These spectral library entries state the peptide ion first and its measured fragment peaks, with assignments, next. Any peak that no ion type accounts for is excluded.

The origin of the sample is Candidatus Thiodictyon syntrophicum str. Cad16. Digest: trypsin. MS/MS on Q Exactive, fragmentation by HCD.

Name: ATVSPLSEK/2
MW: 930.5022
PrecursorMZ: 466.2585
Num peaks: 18
129.102 62 y1-H2O
130.086 53 y1-NH3
145.097 392 a2
147.113 264 y1
155.082 60 b2-H2O
173.092 337 b2
173.128 96 int TV-CO
201.123 50 int TV
254.149 151 b3-H2O
280.165 67 int SPL-H2O
287.166 72 y5++
298.175 135 int SPL
363.187 354 y3
457.250 69 prec-H2O++
573.324 955 y5
642.344 111 y6-H2O
660.357 999 y6
759.425 517 y7
Match confidence: very high

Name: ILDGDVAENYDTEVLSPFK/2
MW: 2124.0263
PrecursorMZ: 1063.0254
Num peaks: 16
120.081 93 Imm-F
199.180 313 a2
227.175 337 b2
288.082 361 int DGD
294.182 144 y2
391.233 999 y3
401.166 374 int LDGD
478.266 838 y4
514.249 212 b5
920.510 263 y8
1035.541 241 y9
1198.599 312 y10
1312.648 347 y11
1441.686 733 y12
1512.728 795 y13
1611.796 223 y14
Match confidence: very high

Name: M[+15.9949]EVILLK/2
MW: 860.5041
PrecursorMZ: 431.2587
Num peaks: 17
129.102 635 y1-H2O
130.086 649 y1-NH3
147.112 999 y1
213.159 100 int VI
249.090 166 a2
260.195 751 y2
277.084 191 b2
312.154 123 b3-CH4SO
326.242 177 int VIL
373.279 883 y3
376.153 204 b3
399.260 945 prec-CH4SO++
425.238 269 b4-CH4SO
486.362 850 y4
538.320 211 b5-CH4SO
585.432 708 y5
651.407 151 b6-CH4SO
Match confidence: very high

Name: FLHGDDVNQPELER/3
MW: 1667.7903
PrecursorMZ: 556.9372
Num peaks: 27
120.081 88 Imm-F
175.119 212 y1
199.108 30 int PE-CO
227.103 59 int PE
243.109 28 int NQ
251.150 25 int LH
304.162 59 y2
322.174 135 y5++
343.150 34 b6++
377.199 22 y6-H2O++
398.219 137 b3
400.221 27 y3-NH3
417.246 168 y3
425.142 190 int HGDD
449.706 23 b8++
528.277 155 y4-H2O
546.287 134 y4
570.267 20 b5
643.341 999 y5
667.282 59 b6-H2O
685.295 358 b6
754.376 89 y6-NH3
756.366 27 a7
771.402 59 y6
784.364 217 b7
885.441 24 y7
898.407 95 b8
Match confidence: very high

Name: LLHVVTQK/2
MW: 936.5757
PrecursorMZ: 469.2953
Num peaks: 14
129.102 276 y1-H2O
130.086 118 y1-NH3
147.113 244 y1
199.180 303 a2
258.144 60 y2-NH3
346.223 86 b3-H2O
356.210 999 y6++
364.234 456 b3
376.219 136 y3
412.752 116 y7++
463.300 71 b4
475.288 405 y4
574.357 398 y5
711.414 388 y6
Match confidence: very high